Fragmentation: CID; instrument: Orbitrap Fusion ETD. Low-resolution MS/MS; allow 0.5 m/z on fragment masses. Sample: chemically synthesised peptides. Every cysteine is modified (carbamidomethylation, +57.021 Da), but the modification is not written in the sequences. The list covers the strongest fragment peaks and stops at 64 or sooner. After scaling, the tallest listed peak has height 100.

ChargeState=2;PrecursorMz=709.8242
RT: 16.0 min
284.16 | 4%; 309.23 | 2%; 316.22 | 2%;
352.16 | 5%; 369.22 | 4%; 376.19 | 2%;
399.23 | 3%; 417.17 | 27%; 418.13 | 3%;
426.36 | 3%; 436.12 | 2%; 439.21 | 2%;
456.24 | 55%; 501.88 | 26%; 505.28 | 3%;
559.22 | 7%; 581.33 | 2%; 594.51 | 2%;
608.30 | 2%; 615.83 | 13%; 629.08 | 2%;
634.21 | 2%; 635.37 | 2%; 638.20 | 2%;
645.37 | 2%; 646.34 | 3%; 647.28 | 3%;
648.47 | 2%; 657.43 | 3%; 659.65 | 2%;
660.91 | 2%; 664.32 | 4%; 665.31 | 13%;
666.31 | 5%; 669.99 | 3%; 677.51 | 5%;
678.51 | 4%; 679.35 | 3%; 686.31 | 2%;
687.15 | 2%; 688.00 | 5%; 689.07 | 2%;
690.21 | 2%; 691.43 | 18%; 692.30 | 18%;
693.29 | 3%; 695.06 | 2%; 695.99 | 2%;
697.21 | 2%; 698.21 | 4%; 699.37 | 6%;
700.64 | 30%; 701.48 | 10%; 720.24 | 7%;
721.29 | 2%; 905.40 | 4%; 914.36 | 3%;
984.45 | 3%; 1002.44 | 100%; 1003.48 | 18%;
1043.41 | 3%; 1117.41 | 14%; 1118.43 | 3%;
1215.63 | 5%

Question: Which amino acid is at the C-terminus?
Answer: Lysine, i.e. K.

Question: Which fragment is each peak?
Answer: b3-H2O (284.16), y4 (376.19), b4-H2O (399.23), b4 (417.17), b4 isotope (418.13), y10²⁺ (501.88), y5 (505.28), y11²⁺ (559.22), y12²⁺ (615.83), b7 (699.37), precursor-H2O²⁺ (700.64), y7 (720.24), y7 isotope (721.29), y9 (905.40), b9 (914.36), y10-H2O (984.45), y10 (1002.44), y10 isotope (1003.48), b10 (1043.41), y11 (1117.41), y11 isotope (1118.43), b12 (1215.63)

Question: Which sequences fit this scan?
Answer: TSLDPGQSQEGDGK - 99%

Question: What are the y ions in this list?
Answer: y4, y5, y7, y9, y10, y11 and y12.

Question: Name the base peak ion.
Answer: m/z 1002.44 is labelled y10, which refers to the last 10 residues (PGQSQEGDGK), charge 1+.

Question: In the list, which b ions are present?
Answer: b4, b7, b9, b10 and b12.